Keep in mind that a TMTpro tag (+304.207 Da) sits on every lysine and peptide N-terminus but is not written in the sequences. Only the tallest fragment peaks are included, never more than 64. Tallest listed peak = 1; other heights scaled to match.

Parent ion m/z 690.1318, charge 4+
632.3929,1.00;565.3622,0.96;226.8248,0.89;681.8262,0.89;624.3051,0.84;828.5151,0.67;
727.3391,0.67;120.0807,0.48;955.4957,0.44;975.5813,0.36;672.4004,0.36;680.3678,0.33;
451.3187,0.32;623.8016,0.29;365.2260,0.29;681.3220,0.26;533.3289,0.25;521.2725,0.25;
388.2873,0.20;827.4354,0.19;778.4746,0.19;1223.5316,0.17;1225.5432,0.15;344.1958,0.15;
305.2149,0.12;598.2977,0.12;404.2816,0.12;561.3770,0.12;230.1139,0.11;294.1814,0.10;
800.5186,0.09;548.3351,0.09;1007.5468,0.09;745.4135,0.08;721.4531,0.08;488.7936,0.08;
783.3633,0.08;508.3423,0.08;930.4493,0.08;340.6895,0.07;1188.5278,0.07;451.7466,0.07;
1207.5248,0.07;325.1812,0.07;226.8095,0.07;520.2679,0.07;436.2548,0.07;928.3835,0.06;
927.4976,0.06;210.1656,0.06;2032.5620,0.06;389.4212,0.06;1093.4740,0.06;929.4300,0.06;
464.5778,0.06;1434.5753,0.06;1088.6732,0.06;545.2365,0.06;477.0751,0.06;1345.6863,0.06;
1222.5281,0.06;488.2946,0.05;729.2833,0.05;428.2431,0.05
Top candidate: VEVPVFLTQASQFNDGGVNK (confidence 99%)
Mods: only the fixed ones
Mass error: -0.5 ppm
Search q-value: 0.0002
Order taken from the database: P4-V5, T8-F13, N14-D15, G17-V18
Marked peaks: y1 +K (451.3187), y2 +N (565.3622), y4 +GV (721.4531), y5 +G (778.4746), y7 +ND (1007.5468), b1 +V (404.2816), b2 +E (533.3289), b3 +V (632.3929), b5 +PV (828.5151), b6 +F (975.5813), b7 +L (1088.6732), y2-NH3 (548.3351), a5 (800.5186), PVF internal (344.1958), immonium F (120.0807), tag ion (305.2149)

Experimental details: Taxon: Bdellovibrio bacteriovorus HD100. The sample: strain: HD100 and K-12 MG1655; material: cell pellet; genotype: wild type; medium: Ca/HEPES buffer. The protease used was trypsin. Spectra were acquired on Orbitrap Fusion Lumos.